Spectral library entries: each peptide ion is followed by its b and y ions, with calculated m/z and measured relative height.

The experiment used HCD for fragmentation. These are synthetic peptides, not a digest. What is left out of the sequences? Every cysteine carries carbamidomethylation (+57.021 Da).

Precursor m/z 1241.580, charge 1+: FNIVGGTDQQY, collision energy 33
182.081 6 = y1+
262.119 100 = b2+
310.140 17 = y2+
375.203 67 = b3+
438.198 5 = y3+
474.271 12 = b4+
531.293 5 = b5+
588.314 4 = b6+
689.362 6 = b7+
711.294 3 = y6+
768.316 15 = y7+
804.389 5 = b8+
867.384 9 = y8+
932.447 6 = b9+
980.468 4 = y9+
1060.506 4 = b10+

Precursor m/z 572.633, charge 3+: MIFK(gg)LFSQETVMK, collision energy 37
147.113 76 = y1+
245.132 62 = b2+
278.153 75 = y2+
377.222 45 = y3+
478.269 56 = y4+
607.312 50 = y5+
634.338 10 = b4+
735.371 31 = y6+
747.422 9 = b5+
822.403 100 = y7+
969.471 92 = y8+
1082.555 92 = y9+
1324.693 10 = y10+

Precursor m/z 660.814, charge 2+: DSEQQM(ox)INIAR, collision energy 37
175.119 52 = y1+
203.066 25 = b2+
246.156 71 = y2+
332.109 12 = b3+
359.240 36 = y3+
460.167 7 = b4+
473.283 100 = y4+
586.367 66 = y5+
588.226 5 = b5+
733.403 27 = y6+
735.261 2 = b6+
861.461 21 = y7+
989.520 7 = y8+
1118.562 1 = y9+

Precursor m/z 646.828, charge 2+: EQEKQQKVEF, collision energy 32
166.086 100 = y1+
258.108 100 = b2+
295.129 23 = y2+
499.767 23 = b8++
518.277 13 = y8++
522.292 36 = y4+
564.288 100 = b9++
650.351 21 = y5+
771.363 44 = b6+
899.458 21 = b7+
998.527 26 = b8+
1035.547 28 = y8+

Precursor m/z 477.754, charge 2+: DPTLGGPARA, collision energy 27
213.087 7 = b2+
314.135 27 = b3+
414.246 6 = y4+
420.240 10 = y9++
427.219 8 = b4+
471.267 19 = y5+
484.240 6 = b5+
528.289 100 = y6+
641.373 26 = y7+
742.421 15 = y8+

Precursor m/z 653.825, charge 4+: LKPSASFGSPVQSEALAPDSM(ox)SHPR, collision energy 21
242.186 34 = b2+
272.172 7 = y2+
365.669 3 = y6++
438.235 10 = b9++
471.709 55 = y8++
471.886 7 = y13+++
486.761 10 = b10++
507.227 52 = y9++
514.572 24 = y14+++
536.295 17 = b11++
563.769 48 = y10++
579.946 100 = y16+++
599.288 72 = y11++
600.325 38 = b12++
608.956 10 = y17+++
643.841 10 = b13++
663.809 31 = y12++
707.325 97 = y13++
743.880 10 = b15++
771.354 69 = y14++
788.430 7 = b8+
791.038 31 = y23+++
800.422 3 = b16++
820.888 10 = y15++
835.941 3 = b17++
869.415 31 = y16++
875.462 34 = b9+
941.442 7 = y18++
942.410 17 = y8+
1013.447 3 = y9+
1071.583 17 = b11+